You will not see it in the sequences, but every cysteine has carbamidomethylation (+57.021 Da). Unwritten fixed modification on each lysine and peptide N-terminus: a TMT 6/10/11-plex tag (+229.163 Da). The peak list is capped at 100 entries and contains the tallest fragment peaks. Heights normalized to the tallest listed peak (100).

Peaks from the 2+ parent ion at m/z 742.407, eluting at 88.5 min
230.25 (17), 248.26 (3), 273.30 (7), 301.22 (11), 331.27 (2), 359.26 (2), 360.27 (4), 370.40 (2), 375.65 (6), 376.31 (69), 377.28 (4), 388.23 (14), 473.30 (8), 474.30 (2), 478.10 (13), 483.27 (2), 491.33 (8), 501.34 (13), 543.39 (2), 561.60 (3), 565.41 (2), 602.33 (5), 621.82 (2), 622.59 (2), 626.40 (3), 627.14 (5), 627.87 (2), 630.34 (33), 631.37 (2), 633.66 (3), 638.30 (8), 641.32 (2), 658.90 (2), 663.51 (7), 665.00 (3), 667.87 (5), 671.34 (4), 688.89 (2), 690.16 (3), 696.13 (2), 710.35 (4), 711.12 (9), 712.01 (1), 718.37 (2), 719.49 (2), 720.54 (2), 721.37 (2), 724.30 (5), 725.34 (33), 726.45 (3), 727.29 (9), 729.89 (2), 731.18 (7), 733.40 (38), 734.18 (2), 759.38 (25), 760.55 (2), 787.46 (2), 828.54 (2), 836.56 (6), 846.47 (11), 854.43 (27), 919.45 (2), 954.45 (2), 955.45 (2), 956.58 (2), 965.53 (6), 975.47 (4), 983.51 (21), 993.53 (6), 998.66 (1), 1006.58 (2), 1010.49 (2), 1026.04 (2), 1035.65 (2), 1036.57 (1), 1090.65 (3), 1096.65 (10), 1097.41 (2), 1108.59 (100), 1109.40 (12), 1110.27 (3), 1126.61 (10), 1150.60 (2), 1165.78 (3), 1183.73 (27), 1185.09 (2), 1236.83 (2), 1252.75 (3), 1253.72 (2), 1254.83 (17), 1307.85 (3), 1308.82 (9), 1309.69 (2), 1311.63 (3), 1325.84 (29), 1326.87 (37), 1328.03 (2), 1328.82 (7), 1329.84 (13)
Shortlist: {"ASLEESFDK": "very strong"}
Mods: only the fixed ones
Monoisotopic mass: 1482.7972 Da
Explained intensity: 59%
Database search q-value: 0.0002
From protein: Prohibitin (PAPYR_9058, A0ABQ8UEU4)
Precursor neutral mass: 1482.799 Da
Order taken from the database: none
Labelled peaks: 1108.59 (b8); 376.31 (y1); 733.40 (prec-H2O++); 630.34 (b4); 725.34 (y4); 854.43 (y5); 1183.73 (y8); 759.38 (b5); 983.51 (y6); 388.23 (b2); 501.34 (b3); 1109.40 (b8 isotope); 301.22 (b1); 846.47 (b6); 1096.65 (y7); 638.30 (y3); 491.33 (y2); 273.30 (a1); 993.53 (b7); 377.28 (y1 isotope); 975.47 (b7-H2O); 360.27 (a2); 1090.65 (b8-H2O); 726.45 (y4 isotope); 828.54 (b6-H2O); 359.26 (y1-NH3); 631.37 (b4 isotope); 760.55 (b5 isotope)

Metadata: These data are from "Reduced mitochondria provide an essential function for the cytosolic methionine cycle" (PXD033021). In terms of species, the sample is from Paratrimastix pyriformis. Experimental condition: material: cells; tmt channels: differential centrifugation subcellular fractions (LOPIT). The proteins had been digested by trypsin. Instrument and fragmentation method: Orbitrap Fusion, CID. The fragment scans are low resolution (about ±0.5 m/z).